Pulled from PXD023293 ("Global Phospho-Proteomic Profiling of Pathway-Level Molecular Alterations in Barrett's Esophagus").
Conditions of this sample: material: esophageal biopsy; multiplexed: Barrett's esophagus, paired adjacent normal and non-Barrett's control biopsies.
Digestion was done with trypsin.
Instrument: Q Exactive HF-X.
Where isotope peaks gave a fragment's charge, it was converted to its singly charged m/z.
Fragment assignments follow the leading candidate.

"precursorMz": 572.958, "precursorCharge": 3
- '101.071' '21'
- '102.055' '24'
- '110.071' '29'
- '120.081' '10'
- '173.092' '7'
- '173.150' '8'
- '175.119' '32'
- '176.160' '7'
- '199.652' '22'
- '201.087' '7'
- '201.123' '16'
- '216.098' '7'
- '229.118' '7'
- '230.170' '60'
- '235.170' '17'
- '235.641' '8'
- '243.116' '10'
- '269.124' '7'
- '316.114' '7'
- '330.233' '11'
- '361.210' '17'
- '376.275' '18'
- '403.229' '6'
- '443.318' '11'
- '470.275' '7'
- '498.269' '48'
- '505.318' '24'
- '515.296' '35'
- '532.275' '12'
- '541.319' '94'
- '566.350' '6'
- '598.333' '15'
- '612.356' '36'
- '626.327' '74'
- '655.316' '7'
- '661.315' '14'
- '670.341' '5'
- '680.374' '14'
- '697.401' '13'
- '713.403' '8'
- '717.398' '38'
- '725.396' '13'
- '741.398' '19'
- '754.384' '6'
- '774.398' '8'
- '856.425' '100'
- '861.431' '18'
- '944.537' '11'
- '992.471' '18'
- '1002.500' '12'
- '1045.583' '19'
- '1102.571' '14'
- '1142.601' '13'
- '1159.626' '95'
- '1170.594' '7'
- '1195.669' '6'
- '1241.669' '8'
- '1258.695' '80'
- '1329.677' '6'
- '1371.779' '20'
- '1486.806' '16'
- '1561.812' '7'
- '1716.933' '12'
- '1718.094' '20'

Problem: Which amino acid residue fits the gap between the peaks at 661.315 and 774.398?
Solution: It works out to 113.083, which fits leucine or isoleucine (L/I) (residue mass 113.084).

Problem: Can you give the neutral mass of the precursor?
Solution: 1715.852 Da, from (m/z − 1.00728) × 3.

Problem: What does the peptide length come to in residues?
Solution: Peptide length = 12 residues.

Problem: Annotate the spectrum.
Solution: [(175.119, "y1 +R"), (403.229, "y3 +VE"), (532.275, "y4 +E"), (661.315, "y5 +E"), (774.398, "y6 +I"), (861.431, "y7 +S"), (992.471, "y8 +M"), (361.210, "b1 +(tmt)-M"), (498.269, "b2 +H"), (626.327, "b3 +Q"), (725.396, "b4 +V"), (470.275, "a2"), (598.333, "a3"), (697.401, "a4"), (101.071, "Imm-Q"), (102.055, "Imm-E"), (110.071, "Imm-H"), (230.170, "cleaved tag")]

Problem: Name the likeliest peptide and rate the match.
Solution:
#1 (tmt)-MHQVMSIEEVER [high]

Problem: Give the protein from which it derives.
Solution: Charged multivesicular body protein 6 (CHMP6, Q96FZ7), residues 114 to 125.

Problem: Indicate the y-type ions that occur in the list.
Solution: y1, y3, y4, y5, y6, y7 and y8.